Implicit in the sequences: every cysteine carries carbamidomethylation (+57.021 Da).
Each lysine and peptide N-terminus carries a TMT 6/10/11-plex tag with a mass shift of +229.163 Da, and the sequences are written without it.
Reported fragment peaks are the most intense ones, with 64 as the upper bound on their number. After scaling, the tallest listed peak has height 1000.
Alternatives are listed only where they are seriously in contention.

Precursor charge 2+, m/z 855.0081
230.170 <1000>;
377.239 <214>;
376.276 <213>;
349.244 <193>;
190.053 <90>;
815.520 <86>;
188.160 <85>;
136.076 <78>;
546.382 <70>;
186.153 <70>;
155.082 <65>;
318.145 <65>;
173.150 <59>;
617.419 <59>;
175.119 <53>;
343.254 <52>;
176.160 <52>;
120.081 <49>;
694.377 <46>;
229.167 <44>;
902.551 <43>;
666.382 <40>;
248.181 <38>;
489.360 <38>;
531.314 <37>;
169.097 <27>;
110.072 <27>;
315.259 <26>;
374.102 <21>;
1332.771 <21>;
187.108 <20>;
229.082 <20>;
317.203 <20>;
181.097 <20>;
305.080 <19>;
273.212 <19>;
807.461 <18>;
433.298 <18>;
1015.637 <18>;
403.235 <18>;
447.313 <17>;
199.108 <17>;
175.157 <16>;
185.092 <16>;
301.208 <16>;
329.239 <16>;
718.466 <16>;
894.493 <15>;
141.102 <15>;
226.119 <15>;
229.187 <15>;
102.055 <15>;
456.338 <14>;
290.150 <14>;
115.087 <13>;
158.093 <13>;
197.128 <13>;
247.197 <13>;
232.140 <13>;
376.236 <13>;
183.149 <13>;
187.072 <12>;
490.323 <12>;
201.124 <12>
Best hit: FPGYLSPTAGLK, confident
Mods: only the fixed ones
Calculated mass: 1707.9965 Da
Intensity explained: 66%
From protein: Light harvesting protein (Lhcf31, R1F723)
Residues: 88-99
Order not fixed by the main ion series: P2-G3
Matched peaks: cleaved tag 230.170, b_1 377.239, y_1 376.276, a_1 349.244, y_6 815.520, imm(Y) 136.076, y_3 546.382, int. PGY 318.145, y_4 617.419, imm(F) 120.081, b_4 694.377, y_7 902.551, a_4 666.382, y_2 489.360, b_3 531.314, y_11 1332.771, b_5 807.461, y_8 1015.637, y_5 718.466, b_6 894.493

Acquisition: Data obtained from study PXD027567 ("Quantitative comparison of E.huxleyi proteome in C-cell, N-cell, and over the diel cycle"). Sample from Emiliania huxleyi. Proteins were subjected to digestion with trypsin. Fragmentation: HCD; instrument: Q Exactive HF.